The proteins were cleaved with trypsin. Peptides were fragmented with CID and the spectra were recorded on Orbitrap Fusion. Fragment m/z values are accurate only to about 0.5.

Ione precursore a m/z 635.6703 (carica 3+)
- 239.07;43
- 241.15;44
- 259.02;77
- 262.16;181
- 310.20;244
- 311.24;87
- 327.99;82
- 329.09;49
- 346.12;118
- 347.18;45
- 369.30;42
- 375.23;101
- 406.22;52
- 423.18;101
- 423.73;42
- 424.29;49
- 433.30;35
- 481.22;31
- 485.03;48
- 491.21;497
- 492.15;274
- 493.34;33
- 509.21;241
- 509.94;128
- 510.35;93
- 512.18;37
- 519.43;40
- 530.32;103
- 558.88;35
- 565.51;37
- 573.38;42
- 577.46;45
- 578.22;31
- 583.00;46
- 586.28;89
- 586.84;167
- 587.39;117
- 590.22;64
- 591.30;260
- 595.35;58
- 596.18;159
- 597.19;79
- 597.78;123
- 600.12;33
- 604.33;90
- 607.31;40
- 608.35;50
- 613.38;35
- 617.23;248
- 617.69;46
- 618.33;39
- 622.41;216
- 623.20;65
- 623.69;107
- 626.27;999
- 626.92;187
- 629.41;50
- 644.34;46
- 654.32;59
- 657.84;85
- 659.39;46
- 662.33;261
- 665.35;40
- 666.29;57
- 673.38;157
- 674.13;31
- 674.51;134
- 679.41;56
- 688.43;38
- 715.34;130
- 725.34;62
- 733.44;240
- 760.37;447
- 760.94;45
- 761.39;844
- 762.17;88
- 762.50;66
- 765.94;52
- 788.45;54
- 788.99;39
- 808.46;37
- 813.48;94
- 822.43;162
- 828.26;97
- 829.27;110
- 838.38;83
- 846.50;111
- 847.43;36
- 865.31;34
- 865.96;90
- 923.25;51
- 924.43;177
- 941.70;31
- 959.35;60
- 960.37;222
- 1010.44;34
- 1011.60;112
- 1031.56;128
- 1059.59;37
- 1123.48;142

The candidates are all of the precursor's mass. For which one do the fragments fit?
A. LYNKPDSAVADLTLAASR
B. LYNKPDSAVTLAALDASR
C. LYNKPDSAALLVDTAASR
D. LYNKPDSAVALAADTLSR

D (LYNKPDSAVALAADTLSR). Matched b and y ions per candidate: 13 for A, 6 for B, 9 for C and 20 for D.

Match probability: 98%
Assigned peaks: 262.16 = y2; 375.23 = y3; 491.21 = a4; 509.21 = y10^2+; 519.43 = b4; 530.32 = b10^2+; 586.84 = b11^2+; 591.30 = y5; 622.41 = b12^2+; 644.34 = y6-H2O; 657.84 = b13^2+; 662.33 = y6; 715.34 = b14^2+ or y7-H2O; 733.44 = y7; 765.94 = b15^2+; 813.48 = b16-H2O^2+; 822.43 = b16^2+; 846.50 = y8; 847.43 = y8 iso1; 865.96 = b17^2+; 1059.59 = b10